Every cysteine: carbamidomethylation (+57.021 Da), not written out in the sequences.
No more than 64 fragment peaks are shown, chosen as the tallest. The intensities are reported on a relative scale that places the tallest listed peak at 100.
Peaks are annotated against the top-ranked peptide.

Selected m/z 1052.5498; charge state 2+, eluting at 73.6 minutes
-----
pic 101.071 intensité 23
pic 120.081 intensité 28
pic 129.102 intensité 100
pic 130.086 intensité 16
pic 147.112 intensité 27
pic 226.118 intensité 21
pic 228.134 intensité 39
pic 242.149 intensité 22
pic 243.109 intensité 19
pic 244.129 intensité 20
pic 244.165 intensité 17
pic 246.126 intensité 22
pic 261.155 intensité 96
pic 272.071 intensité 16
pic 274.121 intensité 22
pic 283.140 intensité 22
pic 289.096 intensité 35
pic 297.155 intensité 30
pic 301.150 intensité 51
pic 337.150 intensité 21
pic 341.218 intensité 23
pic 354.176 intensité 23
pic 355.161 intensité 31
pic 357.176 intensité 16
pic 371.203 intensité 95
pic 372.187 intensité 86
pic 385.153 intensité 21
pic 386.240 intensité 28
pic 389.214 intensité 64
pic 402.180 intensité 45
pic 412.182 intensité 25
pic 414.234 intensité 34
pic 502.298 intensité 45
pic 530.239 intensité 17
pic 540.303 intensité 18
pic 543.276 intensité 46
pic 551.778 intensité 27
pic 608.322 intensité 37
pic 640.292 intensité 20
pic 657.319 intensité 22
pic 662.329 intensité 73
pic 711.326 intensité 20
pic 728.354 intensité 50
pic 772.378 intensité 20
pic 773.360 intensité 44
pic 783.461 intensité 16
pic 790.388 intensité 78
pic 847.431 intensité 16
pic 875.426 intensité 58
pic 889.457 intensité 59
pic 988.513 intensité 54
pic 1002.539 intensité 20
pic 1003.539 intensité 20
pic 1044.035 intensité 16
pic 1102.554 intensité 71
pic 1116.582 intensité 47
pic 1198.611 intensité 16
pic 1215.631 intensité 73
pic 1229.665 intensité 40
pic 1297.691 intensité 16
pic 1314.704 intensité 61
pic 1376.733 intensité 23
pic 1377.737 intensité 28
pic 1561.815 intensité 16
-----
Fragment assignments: 147.112 = y1 +K, 261.155 = y2 +N, 389.214 = y3 +Q, 502.298 = y4 +I, 662.329 = y5 +C, 790.388 = y6 +Q, 889.457 = y7 +V, 1002.539 = y8 +L, 1116.582 = y9 +N, 1229.665 = y10 +L, 1376.733 = y11 +F, 1561.815 = y13 +NA, 301.150 = b3 +KGD, 414.234 = b4 +L, 543.276 = b5 +E, 657.319 = b6 +N, 728.354 = b7 +A, 875.426 = b8 +F, 988.513 = b9 +L, 1102.554 = b10 +N, 551.778 = b10^2, 1215.631 = b11 +L, 608.322 = b11^2, 1314.704 = b12 +V, 129.102 = y1-H2O, 130.086 = y1-NH3, 244.129 = y2-NH3, 371.203 = y3-H2O, 372.187 = y3-NH3, 773.360 = y6-NH3, 283.140 = b3-H2O, 640.292 = b6-NH3, 711.326 = b7-NH3, 1198.611 = b11-NH3, 386.240 = a4, 847.431 = a8, 1044.035 = p-NH3^2, 228.134 = internal LN, 242.149 = internal IQ, 243.109 = internal QN, 246.126 = internal CI-CO, 274.121 = internal CI, 289.096 = internal QC, 341.218 = internal LNL, 357.176 = internal LEN, 402.180 = internal QCI, 530.239 = internal QCIQ, 101.071 = imm Q, 120.081 = imm F, 1003.539 = y8+i, 1377.737 = y11+i
Assignment: KGDLENAFLNLVQCIQNK
Confidence: very strong, 99%
Mods: only the fixed ones | Chemical formula: C91H150N26O29S | Cleavages seen: 15 of 17 | From protein: Annexin A2 (ANXA2, P07355) | Species: Homo sapiens | Observed mass: 2103.085 Da | Order taken from the database: K1-D3

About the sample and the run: The specimen is from Homo sapiens. Recorded for this sample: clinical group: histologically normal; time: adult; material: lung; extract: basic reversed-phase peptide fractionation; method: basic reversed-phase fractionation, LTQ Orbitrap Velos; fraction: 01. The peptide ions were fragmented by HCD.